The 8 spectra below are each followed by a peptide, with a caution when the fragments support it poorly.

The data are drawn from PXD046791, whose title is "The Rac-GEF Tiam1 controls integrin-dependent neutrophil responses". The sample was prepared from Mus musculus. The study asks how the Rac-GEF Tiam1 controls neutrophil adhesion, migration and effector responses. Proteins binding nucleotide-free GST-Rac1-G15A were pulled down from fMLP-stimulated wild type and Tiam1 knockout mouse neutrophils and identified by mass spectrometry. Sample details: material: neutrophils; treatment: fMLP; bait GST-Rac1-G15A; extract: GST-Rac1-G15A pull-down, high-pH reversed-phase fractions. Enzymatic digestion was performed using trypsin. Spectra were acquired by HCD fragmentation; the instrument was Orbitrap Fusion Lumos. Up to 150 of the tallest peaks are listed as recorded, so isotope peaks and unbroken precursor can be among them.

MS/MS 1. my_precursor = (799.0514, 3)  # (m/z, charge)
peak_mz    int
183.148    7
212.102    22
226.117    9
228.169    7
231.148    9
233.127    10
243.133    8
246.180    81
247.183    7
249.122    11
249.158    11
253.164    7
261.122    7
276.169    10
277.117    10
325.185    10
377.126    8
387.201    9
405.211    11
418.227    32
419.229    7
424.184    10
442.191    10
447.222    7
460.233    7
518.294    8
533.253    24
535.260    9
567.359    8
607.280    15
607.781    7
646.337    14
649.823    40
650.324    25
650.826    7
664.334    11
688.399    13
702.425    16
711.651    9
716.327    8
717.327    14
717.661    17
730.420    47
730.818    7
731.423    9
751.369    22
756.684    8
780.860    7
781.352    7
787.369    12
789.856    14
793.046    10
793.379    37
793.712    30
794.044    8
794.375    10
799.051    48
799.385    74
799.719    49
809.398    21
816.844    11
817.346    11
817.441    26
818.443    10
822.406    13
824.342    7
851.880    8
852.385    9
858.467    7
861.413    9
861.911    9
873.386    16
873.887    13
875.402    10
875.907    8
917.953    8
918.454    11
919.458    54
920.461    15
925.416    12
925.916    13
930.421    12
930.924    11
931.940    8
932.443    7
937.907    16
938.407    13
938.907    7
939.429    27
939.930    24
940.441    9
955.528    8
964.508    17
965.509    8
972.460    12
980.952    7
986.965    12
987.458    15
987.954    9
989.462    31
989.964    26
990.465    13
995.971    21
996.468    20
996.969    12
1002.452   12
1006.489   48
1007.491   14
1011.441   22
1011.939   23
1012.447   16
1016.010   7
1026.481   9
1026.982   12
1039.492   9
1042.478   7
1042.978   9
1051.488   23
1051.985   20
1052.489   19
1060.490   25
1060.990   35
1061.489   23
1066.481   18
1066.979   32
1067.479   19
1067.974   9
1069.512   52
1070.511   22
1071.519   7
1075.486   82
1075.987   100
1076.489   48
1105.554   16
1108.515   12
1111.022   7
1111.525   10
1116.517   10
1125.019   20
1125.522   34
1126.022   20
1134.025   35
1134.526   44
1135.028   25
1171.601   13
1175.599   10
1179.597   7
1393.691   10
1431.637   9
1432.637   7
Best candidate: unknown

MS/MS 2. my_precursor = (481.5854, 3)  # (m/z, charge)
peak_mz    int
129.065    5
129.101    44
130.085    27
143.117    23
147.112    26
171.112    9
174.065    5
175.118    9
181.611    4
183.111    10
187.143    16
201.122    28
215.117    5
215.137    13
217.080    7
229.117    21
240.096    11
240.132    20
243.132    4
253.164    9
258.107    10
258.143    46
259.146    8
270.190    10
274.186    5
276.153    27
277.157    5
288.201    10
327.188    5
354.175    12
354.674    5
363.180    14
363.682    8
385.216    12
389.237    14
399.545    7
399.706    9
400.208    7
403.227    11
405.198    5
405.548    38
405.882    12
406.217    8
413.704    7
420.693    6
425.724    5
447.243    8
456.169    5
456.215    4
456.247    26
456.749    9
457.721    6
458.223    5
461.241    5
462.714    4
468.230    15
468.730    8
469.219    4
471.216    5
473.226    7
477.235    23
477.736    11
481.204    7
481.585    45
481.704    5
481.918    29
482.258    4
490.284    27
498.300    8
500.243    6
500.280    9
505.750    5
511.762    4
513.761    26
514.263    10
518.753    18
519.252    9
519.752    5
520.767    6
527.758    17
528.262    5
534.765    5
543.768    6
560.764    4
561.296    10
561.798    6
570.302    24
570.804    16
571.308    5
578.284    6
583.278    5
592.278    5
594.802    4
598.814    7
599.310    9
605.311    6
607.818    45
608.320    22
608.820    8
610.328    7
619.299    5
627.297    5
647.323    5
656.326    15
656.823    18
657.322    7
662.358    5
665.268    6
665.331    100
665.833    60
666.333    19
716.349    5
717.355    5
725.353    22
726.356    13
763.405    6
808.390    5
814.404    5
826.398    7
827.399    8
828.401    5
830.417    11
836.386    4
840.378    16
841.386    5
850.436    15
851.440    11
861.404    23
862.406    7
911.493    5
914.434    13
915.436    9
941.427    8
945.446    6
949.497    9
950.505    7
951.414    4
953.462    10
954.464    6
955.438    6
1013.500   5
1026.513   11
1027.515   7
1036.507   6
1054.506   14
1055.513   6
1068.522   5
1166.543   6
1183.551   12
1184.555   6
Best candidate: LDLRDD[-18.0106]KDTIEK
Confidence in the match: 55%
Other candidates: LDLRD[-18.0106]DKDTIEK (confidence 30%)
Ions assigned under the best match:
y1-H2O 129.10
y1-NH3 130.09
y1 147.11
int. TI-CO 187.14
a2 201.12
int. TI 215.14
int. DT 217.08
b2 229.12
int. IE 243.13
y2-H2O 258.14
y2-H2O+i 259.15
int. LR 270.19
y2 276.15
y2+i 277.16
int. DLR 385.22
y3 389.24
y10³⁺ 405.55
y10³⁺+i 405.88
y10³⁺+2i 406.22
int. DD[-18.0106]KD 456.17
b8-H2O²⁺ 468.23
b8-H2O²⁺+i 468.73
y8²⁺ 473.23
b8²⁺ 477.24
b8²⁺+i 477.74
precursor³⁺ 481.59
precursor³⁺+i 481.92
y4 490.28
b4 498.30
int. DLRD 500.24
b9-H2O²⁺ 518.75
b9-H2O²⁺+i 519.25
b9-H2O²⁺+2i 519.75
b9²⁺ 527.76
b9²⁺+i 528.26
y10-H2O²⁺ 598.81
y10-NH3²⁺ 599.31
y5 605.31
y10²⁺ 607.82
y10²⁺+i 608.32
y10²⁺+2i 608.82
y11-H2O²⁺ 656.33
y11-NH3²⁺ 656.82
y11-NH3²⁺+i 657.32
y11²⁺ 665.33
y11²⁺+i 665.83
y11²⁺+2i 666.33
y7 830.42
y8 945.45
b8 953.46
b8+i 954.46
a9 1026.51
a9+i 1027.52
b9-H2O 1036.51
b9 1054.51
b9+i 1055.51

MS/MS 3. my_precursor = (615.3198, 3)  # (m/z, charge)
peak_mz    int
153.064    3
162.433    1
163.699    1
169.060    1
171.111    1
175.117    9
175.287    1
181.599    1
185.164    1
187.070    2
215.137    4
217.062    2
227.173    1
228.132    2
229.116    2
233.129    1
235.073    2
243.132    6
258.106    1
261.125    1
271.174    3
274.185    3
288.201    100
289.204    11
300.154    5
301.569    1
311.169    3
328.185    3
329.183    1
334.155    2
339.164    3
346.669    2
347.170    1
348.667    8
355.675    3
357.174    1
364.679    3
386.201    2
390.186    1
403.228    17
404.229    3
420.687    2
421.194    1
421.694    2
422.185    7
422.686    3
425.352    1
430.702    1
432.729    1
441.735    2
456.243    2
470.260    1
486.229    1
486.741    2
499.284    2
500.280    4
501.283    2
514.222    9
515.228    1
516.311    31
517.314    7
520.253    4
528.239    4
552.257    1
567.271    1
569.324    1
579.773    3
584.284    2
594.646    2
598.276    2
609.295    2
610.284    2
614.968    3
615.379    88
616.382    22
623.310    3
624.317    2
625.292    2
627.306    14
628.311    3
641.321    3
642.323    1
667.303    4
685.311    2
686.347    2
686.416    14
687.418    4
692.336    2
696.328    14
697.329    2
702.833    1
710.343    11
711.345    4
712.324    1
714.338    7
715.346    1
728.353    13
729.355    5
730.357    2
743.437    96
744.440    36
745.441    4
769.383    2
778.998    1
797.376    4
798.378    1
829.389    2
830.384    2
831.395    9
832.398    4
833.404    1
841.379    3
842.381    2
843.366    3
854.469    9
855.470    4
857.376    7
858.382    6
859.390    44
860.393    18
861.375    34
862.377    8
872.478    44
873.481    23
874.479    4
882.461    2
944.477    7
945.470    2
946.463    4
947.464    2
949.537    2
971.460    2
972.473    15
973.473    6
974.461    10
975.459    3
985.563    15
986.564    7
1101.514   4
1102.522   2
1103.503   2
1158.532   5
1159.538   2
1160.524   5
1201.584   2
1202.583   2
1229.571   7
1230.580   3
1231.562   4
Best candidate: [+42.0106]-ERAEISMLEGAVLDIR
Confidence in the match: 45%
Ions assigned:
int. EG-H2O 169.06
int. AV 171.11
y1 175.12
int. EG 187.07
int. EI-CO 215.14
int. GAV 228.13
int. LD 229.12
int. EI 243.13
int. EGA 258.11
y2-NH3 271.17
y2 288.20
y2+i 289.20
int. LEG 300.15
int. VLD 328.19
b6-H2O²⁺ 355.68
int. EGAV 357.17
b6²⁺ 364.68
y3-NH3 386.20
y3 403.23
y3+i 404.23
b8²⁺ 486.74
y4-NH3 499.28
y4 516.31
y4+i 517.31
b4 528.24
b10²⁺ 579.77
b5-H2O 623.31
b5-H2O+i 624.32
b5 641.32
b5+i 642.32
y6 686.42
y6+i 687.42
b6-H2O 710.34
b6-H2O+i 711.35
b6 728.35
b6+i 729.36
b6+2i 730.36
y7 743.44
y7+i 744.44
y7+2i 745.44
a7 831.40
a7+i 832.40
a7+2i 833.40
b7-H2O 841.38
b7-H2O+i 842.38
y8-H2O 854.47
y8-H2O+i 855.47
b7 859.39
b7+i 860.39
y8 872.48
y8+i 873.48
y8+2i 874.48
a8 944.48
b8 972.47
b8+i 973.47
y9 985.56
y9+i 986.56
b9 1101.51
b9+i 1102.52
b10 1158.53
b10+i 1159.54
a11 1201.58
a11+i 1202.58
b11 1229.57
b11+i 1230.58

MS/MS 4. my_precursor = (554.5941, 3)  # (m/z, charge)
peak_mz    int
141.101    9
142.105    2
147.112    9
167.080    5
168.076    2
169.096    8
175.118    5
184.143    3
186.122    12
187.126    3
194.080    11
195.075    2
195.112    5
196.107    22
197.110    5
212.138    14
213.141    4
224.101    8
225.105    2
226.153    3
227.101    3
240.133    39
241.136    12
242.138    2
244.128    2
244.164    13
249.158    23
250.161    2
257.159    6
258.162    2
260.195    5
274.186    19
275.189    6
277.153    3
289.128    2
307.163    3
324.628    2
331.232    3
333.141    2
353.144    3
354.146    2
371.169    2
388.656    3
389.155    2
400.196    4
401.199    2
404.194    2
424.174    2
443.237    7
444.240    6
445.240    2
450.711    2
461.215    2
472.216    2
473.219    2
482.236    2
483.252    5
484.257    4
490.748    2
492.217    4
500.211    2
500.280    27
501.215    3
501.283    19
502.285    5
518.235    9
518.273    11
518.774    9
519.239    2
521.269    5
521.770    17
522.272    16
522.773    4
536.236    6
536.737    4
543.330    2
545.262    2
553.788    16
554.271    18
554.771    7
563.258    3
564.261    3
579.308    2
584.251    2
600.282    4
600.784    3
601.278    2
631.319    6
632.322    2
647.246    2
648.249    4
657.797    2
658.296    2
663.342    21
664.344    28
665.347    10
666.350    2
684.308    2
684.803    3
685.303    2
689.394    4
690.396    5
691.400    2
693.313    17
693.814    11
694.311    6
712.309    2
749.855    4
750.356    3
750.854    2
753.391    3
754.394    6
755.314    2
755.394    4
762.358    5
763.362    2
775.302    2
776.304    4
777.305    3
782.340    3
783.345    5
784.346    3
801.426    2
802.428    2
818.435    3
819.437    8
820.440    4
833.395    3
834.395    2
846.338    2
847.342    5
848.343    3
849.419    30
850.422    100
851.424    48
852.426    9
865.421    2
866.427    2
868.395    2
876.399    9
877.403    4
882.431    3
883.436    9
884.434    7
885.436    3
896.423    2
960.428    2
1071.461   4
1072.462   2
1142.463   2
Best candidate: unidentified

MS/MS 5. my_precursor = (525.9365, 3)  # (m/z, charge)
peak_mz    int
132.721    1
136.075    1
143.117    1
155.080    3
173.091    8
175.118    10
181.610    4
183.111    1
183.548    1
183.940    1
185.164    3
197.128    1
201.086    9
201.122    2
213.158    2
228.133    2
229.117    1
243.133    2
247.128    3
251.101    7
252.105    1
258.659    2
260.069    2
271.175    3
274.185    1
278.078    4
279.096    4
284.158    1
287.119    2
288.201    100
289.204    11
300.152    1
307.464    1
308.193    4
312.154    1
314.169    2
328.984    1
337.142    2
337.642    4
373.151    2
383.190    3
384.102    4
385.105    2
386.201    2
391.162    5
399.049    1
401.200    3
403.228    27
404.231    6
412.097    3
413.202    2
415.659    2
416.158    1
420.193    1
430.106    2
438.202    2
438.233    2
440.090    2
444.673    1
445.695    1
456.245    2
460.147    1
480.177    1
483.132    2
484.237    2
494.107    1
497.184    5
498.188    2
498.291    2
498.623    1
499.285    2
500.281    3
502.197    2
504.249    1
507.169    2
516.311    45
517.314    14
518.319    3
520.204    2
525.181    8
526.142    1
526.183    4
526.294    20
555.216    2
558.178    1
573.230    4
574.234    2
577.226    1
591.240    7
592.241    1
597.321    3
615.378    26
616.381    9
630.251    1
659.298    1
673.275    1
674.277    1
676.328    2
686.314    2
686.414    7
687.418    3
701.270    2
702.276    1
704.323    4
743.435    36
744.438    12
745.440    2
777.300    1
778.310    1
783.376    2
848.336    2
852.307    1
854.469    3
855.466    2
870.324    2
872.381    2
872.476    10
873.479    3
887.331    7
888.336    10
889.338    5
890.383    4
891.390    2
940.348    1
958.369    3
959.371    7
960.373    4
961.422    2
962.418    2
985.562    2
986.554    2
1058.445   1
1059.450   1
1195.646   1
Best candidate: no peptide assigned

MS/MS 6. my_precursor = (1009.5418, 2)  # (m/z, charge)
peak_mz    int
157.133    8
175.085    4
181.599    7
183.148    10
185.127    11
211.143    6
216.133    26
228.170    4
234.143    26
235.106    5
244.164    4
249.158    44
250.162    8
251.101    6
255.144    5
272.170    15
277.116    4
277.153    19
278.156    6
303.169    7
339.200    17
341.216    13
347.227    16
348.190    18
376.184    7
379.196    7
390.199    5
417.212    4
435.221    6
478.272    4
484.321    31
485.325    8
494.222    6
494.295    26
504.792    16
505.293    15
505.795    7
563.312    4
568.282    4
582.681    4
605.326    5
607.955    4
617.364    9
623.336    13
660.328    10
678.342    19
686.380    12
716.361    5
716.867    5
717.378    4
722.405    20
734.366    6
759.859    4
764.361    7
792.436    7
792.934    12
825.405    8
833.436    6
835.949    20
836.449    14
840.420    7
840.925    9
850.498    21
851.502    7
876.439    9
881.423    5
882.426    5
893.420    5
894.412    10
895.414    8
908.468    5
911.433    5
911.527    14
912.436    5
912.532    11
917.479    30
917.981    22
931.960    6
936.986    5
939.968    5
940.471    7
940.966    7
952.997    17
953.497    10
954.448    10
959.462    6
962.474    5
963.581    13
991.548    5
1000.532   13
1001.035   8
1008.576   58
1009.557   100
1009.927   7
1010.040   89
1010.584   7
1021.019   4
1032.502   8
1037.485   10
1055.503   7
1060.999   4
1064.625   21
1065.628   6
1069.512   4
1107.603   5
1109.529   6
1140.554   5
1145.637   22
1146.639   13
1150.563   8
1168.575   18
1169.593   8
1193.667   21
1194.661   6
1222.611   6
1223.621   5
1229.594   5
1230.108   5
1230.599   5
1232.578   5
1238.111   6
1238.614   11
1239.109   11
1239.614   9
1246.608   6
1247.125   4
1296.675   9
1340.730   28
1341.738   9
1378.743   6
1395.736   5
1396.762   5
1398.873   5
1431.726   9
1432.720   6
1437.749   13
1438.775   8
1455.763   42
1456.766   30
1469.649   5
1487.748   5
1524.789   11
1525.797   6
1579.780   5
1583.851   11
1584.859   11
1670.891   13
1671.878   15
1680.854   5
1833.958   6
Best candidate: no confident match

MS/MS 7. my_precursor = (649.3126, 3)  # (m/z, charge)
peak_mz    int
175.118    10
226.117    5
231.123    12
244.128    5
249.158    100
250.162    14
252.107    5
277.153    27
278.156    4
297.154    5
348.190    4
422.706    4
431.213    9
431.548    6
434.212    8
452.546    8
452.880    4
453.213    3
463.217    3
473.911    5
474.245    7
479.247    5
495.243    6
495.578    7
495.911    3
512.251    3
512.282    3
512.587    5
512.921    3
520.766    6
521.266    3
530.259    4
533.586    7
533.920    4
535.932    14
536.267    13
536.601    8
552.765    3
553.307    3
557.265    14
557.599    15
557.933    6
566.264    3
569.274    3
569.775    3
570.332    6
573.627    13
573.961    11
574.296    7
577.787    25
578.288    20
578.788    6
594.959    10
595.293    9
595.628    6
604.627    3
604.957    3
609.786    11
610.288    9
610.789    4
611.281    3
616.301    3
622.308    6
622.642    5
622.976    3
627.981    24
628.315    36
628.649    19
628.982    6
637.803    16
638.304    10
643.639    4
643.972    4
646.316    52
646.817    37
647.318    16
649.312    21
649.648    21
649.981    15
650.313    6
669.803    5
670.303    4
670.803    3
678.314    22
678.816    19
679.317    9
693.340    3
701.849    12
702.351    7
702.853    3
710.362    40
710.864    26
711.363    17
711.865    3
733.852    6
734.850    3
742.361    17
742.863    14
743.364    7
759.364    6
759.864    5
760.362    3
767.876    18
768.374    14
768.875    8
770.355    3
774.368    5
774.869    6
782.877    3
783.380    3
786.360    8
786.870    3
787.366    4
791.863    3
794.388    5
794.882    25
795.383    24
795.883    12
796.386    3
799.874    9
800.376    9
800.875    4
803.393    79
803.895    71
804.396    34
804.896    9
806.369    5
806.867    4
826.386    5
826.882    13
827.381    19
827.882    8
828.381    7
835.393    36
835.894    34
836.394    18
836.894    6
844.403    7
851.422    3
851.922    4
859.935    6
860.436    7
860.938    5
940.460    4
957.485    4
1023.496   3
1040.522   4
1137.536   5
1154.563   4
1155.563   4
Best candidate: YIADKHNM[+57.0215]LGGC[+57.0215]PKER
Confidence in the match: 75%
Ions assigned:
y1 175.12
int. DK 244.13
a2 249.16
a2+i 250.16
int. HN 252.11
b2 277.15
b2+i 278.16
b3 348.19
b4 463.22
y4-NH3 512.28
y13³⁺ 533.59
y13³⁺+i 533.92
y9²⁺ 552.77
y14³⁺ 557.27
y14³⁺+i 557.60
y14³⁺+2i 557.93
y15³⁺ 594.96
y15³⁺+i 595.29
y15³⁺+2i 595.63
y10²⁺ 609.79
y10²⁺+i 610.29
y10²⁺+2i 610.79
precursor-NH3³⁺ 643.64
precursor-NH3³⁺+i 643.97
precursor³⁺ 649.31
precursor³⁺+i 649.65
precursor³⁺+2i 649.98
precursor³⁺+3i 650.31
y11-NH3²⁺ 669.80
y11-NH3²⁺+i 670.30
y11-NH3²⁺+2i 670.80
y11²⁺ 678.31
y11²⁺+i 678.82
y11²⁺+2i 679.32
b6-H2O 710.36
b6-H2O+i 711.36
y12-NH3²⁺ 733.85
y12²⁺ 742.36
y12²⁺+i 742.86
y12²⁺+2i 743.36
y13²⁺ 799.87
y13²⁺+i 800.38
y13²⁺+2i 800.88
y14-H2O²⁺ 826.39
y14-NH3²⁺ 826.88
y14-NH3²⁺+i 827.38
y14-NH3²⁺+2i 827.88
y14-NH3²⁺+3i 828.38
y14²⁺ 835.39
y14²⁺+i 835.89
y14²⁺+2i 836.39
y14²⁺+3i 836.89

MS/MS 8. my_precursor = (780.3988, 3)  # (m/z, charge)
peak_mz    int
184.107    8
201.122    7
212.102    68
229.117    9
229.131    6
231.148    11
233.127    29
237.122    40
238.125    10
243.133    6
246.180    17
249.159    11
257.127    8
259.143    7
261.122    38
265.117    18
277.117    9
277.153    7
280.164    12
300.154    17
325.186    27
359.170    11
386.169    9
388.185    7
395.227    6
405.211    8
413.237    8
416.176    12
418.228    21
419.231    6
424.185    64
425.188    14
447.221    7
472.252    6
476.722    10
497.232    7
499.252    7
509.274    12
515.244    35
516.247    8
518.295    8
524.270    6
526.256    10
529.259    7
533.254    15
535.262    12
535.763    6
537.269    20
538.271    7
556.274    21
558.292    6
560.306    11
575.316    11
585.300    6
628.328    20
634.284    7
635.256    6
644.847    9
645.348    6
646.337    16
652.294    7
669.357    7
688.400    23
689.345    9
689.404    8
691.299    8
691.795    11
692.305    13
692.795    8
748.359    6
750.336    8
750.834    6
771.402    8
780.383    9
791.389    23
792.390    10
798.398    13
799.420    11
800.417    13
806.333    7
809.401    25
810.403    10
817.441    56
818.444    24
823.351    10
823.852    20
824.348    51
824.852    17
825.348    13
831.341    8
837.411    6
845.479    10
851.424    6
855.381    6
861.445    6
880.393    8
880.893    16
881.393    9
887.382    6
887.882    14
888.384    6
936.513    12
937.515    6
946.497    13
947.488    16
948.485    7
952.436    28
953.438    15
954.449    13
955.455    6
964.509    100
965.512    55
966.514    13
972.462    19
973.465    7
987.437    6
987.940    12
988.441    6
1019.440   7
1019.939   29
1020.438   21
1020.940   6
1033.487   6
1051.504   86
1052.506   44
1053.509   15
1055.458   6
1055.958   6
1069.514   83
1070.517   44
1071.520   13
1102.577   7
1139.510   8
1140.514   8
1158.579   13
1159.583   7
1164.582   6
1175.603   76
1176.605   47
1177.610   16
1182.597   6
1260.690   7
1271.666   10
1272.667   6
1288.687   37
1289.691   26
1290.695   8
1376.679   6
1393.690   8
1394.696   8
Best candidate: no peptide assigned